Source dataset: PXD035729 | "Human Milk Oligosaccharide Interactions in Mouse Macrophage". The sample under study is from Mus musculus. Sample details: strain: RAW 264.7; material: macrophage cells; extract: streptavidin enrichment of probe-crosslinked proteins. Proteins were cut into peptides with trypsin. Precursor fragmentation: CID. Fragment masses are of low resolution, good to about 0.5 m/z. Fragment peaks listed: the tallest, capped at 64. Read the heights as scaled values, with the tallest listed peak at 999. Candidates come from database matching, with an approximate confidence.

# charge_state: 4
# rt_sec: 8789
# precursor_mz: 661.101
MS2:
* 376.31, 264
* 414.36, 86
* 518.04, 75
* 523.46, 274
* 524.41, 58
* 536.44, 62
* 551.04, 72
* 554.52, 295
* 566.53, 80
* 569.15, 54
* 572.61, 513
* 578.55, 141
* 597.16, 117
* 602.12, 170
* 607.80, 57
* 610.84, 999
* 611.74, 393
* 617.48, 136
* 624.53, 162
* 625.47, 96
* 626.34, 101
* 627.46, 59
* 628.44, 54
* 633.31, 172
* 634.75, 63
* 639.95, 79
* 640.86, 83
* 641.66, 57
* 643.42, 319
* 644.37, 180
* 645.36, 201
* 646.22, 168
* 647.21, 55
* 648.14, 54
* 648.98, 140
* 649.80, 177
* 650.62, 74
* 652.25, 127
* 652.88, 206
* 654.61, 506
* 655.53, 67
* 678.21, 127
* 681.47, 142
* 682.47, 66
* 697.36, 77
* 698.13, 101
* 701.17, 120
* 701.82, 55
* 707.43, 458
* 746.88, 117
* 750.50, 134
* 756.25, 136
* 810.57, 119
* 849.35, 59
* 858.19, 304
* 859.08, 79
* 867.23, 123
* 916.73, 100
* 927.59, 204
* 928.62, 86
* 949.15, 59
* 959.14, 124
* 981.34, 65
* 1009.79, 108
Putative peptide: [TMT6plex]-LAPITSDPTEAAAVGAVEASFK[TMT6plex] with a calcium ion in place of two protons (+37.947 Da); the site is not settled
How sure: probable, 90%
From protein: Pyruvate kinase PKM (Pkm, P52480)
Location: 401-422
Fragment annotation:
376.31 y1
523.46 y2
681.47 y4
810.57 y5
639.95 y11^2
858.19 y15^2
959.14 y17^2
1009.79 y18^2
414.36 b2
624.53 b4
927.59 b7
867.23 b16^2
916.73 b17^2
524.41 y2 M+1
928.62 b7 M+1